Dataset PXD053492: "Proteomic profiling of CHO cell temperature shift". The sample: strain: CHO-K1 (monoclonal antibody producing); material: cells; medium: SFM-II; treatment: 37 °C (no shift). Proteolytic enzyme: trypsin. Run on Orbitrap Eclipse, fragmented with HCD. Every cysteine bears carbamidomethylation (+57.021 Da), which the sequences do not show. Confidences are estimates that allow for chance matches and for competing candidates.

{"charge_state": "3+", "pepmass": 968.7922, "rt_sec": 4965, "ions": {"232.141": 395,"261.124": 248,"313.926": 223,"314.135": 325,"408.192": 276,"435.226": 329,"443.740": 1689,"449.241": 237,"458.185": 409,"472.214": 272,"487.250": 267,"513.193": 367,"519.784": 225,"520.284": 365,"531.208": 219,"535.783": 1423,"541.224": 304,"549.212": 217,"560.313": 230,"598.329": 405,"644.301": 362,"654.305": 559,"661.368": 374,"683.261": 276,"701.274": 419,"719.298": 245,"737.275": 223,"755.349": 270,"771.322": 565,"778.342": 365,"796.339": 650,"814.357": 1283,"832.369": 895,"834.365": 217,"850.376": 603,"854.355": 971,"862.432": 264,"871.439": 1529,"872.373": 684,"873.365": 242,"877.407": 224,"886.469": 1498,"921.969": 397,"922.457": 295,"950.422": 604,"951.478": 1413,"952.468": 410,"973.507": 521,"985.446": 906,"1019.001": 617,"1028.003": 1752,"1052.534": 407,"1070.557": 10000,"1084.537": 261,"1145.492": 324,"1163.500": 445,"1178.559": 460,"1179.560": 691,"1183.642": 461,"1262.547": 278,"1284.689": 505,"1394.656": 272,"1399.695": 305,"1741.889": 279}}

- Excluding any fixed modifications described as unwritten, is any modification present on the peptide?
  No, none.

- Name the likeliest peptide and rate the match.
  - STSDSASTLPDTPGTSDTLPSPQTNTLGR	high, 99%

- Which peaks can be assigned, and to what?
  * 232.141 = y2+
* 560.313 = y5+
* 661.368 = y6+
* 886.469 = y8+
* 443.740 = y8++
* 973.507 = y9+
* 487.250 = y9++
* 1070.557 = y10+
* 535.783 = y10++
* 1183.642 = y11+
* 1284.689 = y12+
* 1399.695 = y13+
* 1741.889 = y17+
* 871.439 = y17++
* 921.969 = y18++
* 1028.003 = y20++
* 1084.537 = y21++
* 549.212 = b6+
* 850.376 = b9+
* 1163.500 = b12+
* 435.226 = y8-NH3++
* 1052.534 = y10-H2O+
* 862.432 = y17-H2O++
* 1019.001 = y20-H2O++
* 531.208 = b6-H2O+
* 719.298 = b8-H2O+
* 832.369 = b9-H2O+
* 1145.492 = b12-H2O+
* 314.135 = internal PDT
* 458.185 = internal PGTSD